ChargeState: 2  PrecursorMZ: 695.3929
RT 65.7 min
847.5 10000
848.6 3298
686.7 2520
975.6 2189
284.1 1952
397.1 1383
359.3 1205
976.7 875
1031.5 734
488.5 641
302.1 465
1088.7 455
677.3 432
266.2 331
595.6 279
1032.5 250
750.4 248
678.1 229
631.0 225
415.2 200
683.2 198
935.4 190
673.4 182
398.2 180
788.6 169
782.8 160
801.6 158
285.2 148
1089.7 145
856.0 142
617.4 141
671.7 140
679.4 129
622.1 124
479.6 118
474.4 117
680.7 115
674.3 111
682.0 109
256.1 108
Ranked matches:
1. [Acetyl]-SATLKPYLDAIR, 0.99
Theoretical neutral mass: 1388.7664 Da
Mass error: +3.5 ppm
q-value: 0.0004
Organism: Magallana gigas
Marked peaks:
847.5 10000 y(7)+
848.6 3298 y(7)+ iso1
686.7 2520 precursor-H2O++
975.6 2189 y(8)+
284.1 1952 b(3)-H2O+
397.1 1383 b(4)-H2O+
359.3 1205 y(3)+
976.7 875 y(8)+ iso1
1031.5 734 b(9)+
488.5 641 y(8)++
302.1 465 b(3)+
1088.7 455 y(9)+
677.3 432 unassigned
266.2 331 unassigned
595.6 279 y(10)++
1032.5 250 b(9)+ iso1
750.4 248 y(6)+
678.1 229 unassigned
631.0 225 y(11)++
415.2 200 b(4)+
683.2 198 unassigned
935.4 190 unassigned
673.4 182 unassigned
398.2 180 b(4)-H2O+ iso1
788.6 169 unassigned
782.8 160 unassigned
801.6 158 unassigned
285.2 148 unassigned
1089.7 145 y(9)+ iso1
856.0 142 unassigned
617.4 141 unassigned
671.7 140 unassigned
679.4 129 unassigned
622.1 124 unassigned
479.6 118 unassigned
474.4 117 unassigned
680.7 115 unassigned
674.3 111 unassigned
682.0 109 unassigned
256.1 108 unassigned

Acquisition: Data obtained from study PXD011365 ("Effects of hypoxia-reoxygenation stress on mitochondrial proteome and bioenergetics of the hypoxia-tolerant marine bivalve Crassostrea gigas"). The sample analysed here came from Magallana gigas. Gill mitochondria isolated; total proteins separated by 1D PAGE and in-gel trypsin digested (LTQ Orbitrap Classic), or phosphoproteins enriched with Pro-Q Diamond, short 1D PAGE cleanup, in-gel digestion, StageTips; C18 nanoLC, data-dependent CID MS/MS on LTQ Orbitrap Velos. Experimental condition: material: gill mitochondria. The peptides result from digestion with trypsin. How were the ions fragmented? By CID. Fragment masses are of low resolution, good to about 0.5 m/z.